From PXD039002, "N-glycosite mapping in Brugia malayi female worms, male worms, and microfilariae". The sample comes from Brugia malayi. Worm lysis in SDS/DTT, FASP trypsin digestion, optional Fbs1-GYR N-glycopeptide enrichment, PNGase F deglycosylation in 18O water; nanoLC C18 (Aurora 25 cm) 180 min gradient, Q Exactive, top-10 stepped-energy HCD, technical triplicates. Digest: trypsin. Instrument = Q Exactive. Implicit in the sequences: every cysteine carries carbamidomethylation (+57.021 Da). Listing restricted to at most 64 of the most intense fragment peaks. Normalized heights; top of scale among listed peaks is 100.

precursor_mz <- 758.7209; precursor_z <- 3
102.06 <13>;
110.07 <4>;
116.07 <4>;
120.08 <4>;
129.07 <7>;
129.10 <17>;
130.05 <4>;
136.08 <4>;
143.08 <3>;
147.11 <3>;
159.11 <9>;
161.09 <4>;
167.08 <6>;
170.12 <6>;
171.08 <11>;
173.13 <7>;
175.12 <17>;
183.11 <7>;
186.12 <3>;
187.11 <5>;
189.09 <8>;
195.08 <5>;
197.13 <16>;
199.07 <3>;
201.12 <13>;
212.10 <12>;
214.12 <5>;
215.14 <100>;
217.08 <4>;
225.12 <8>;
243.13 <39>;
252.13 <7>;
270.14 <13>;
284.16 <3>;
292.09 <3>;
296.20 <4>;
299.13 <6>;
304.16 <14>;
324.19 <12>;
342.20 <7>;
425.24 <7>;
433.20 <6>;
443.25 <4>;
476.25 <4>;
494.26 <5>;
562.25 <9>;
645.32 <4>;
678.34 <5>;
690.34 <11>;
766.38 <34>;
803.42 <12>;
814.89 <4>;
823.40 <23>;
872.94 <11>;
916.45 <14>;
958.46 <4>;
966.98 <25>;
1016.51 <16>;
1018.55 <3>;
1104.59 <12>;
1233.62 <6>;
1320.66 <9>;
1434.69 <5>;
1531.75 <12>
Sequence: EIVTSVNPNSESTLLKEEER
Estimated confidence: 99%
Next best: none close
Chemical formula: C95H160N26O38 | Calculated monoisotopic mass: 2273.1387 Da | Share of listed intensity explained: 79% | Bond coverage: 15 of 19 | Protein's organism: Brugia malayi | Stretches of unproven order: E1-I2, P8-N9, S12-L14
Labelled peaks:
y1	175.12
y2	304.16
y3	433.20
y4	562.25
y5	690.34
y6	803.42
y9	1104.59
y10	1233.62
y11	1320.66
y13	1531.75
y13++	766.38
y14++	823.40
y15++	872.94
y16++	916.45
y17++	966.98
y18++	1016.51
b2	243.13
b3	342.20
b4	443.25
y14-NH3++	814.89
y17-NH3++	958.46
b2-H2O	225.12
b3-H2O	324.19
b4-H2O	425.24
a1	102.06
a2	215.14
internal SV-CO	159.11
internal TS-CO	161.09
internal TS-H2O	171.08
internal VT-CO	173.13
internal VT-H2O	183.11
internal VN-CO	186.12
internal SV	187.11
internal TS	189.09
internal SE-H2O	199.07
internal VT	201.12
internal NP	212.10
internal VN	214.12
internal SE	217.08
internal PNS	299.13